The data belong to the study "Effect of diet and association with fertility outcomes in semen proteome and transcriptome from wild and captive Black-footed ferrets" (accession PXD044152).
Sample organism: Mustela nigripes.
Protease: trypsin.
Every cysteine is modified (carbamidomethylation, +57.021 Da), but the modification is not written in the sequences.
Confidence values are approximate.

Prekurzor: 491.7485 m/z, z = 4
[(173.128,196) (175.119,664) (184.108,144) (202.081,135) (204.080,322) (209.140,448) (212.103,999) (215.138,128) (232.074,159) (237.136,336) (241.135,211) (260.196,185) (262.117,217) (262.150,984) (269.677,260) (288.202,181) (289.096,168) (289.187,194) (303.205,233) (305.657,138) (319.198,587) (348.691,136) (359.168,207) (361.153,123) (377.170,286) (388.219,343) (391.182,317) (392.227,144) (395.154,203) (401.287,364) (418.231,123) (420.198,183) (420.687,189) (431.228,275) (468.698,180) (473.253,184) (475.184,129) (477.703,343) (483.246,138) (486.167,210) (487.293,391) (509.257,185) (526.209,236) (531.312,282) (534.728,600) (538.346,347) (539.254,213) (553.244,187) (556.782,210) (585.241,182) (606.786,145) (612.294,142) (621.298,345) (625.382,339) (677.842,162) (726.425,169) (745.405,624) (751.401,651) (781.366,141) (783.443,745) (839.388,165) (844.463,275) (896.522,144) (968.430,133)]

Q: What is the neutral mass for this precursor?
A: 1962.965 Da, obtained as 4 × (m/z − 1.00728).

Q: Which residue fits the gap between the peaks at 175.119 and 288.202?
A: The difference is 113.083, which corresponds to leucine or isoleucine (L/I), residue mass 113.084.

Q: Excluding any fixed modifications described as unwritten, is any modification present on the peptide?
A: None.

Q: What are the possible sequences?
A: AGSRHEDSNNLGTSHLLR (prob. 99%)

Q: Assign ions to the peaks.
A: {"175.119": "y1", "288.202": "y2", "401.287": "y3", "538.346": "y4", "269.677": "y4(2+)", "625.382": "y5", "726.425": "y6", "783.443": "y7", "392.227": "y7(2+)", "896.522": "y8", "509.257": "b5", "377.170": "b7(2+)", "420.687": "b8(2+)", "477.703": "b9(2+)", "534.728": "b10(2+)", "468.698": "b9-H2O(2+)", "526.209": "b10-NH3(2+)"}